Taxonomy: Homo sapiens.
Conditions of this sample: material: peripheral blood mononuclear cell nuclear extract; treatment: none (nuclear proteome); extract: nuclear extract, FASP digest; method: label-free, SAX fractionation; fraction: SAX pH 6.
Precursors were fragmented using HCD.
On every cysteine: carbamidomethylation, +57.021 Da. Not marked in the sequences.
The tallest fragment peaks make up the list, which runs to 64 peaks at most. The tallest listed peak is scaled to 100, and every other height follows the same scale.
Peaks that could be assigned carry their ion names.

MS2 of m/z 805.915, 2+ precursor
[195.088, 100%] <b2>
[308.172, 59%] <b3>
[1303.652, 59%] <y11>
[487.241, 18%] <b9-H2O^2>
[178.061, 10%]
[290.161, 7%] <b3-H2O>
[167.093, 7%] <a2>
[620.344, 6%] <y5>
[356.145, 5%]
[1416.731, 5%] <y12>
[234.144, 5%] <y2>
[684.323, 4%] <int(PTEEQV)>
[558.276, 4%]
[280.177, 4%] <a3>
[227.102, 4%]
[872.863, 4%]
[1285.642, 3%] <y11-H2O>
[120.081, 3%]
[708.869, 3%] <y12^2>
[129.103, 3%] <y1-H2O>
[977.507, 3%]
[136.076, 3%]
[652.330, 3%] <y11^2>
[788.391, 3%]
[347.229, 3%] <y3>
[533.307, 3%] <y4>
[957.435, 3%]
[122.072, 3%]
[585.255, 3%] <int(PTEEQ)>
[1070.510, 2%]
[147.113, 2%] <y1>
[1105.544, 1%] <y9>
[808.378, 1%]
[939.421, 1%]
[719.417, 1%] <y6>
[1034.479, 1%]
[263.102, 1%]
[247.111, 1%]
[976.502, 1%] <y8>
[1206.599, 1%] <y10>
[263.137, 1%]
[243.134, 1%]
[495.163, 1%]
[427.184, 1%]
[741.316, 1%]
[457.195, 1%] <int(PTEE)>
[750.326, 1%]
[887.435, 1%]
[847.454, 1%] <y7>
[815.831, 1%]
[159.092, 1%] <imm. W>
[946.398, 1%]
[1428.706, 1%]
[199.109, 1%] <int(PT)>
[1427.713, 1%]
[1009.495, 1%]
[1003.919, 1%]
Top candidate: GHIPTEEQVSWLSK
Confidence: 99%
Modified residues: none | Chemical formula: C72H111N19O23 | Cleavages seen: 12 of 13 | Source protein: Citrate synthase, mitochondrial (CS, O75390) | Precursor neutral mass: 1609.815 Da | Residues whose order the peaks leave open: G1-H2